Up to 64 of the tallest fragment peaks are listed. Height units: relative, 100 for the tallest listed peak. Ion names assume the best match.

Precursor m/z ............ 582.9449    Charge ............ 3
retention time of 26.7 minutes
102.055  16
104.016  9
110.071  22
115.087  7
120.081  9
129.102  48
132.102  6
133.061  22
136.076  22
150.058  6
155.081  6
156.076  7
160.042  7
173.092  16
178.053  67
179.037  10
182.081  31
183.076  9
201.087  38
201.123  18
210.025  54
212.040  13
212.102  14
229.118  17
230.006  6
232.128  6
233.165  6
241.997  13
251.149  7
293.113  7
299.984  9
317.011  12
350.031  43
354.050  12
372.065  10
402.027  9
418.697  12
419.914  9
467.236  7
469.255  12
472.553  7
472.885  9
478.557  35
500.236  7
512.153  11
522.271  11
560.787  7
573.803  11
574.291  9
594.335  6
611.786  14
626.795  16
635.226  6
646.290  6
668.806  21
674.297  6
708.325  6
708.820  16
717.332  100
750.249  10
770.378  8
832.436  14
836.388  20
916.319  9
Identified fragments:
- 717.332: y12++
- 201.087: b2
- 478.557: y12+++
- 182.081: y1
- 110.071: imm H
- 136.076: imm Y
- 668.806: y11++
- 708.820: y12-NH3++
- 102.055: a1
- 173.092: a2
- 611.786: y10++
- 832.436: y6
- 183.076: b2-H2O
- 708.325: y12-H2O++
- 594.335: y4
Call: EAIPNSGMDHTQRKY, probability 0.99
Modifications: none | Formula: C73H115N23O25S | Mass error: -1.5 ppm | Backbone bonds with an ion: 7 of 14 | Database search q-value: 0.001 | Source protein: Choline transporter-like protein 1 (SLC44A1, Q8WWI5) | Location: 77-91 | Organism: Homo sapiens | Residues whose order the peaks leave open: E1-A2, S6-D9, H10-T11, Q12-K14

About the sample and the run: This one is from Homo sapiens. Recorded for this sample: material: prefrontal cortex, sarkosyl-insoluble filament extract; clinical group: FTLD-TDP type C; extract: sarkosyl-insoluble, chymotrypsin digest; fraction: 1. The proteins underwent chymotrypsin digestion. MS2 spectra: HCD, acquired on Q Exactive Plus.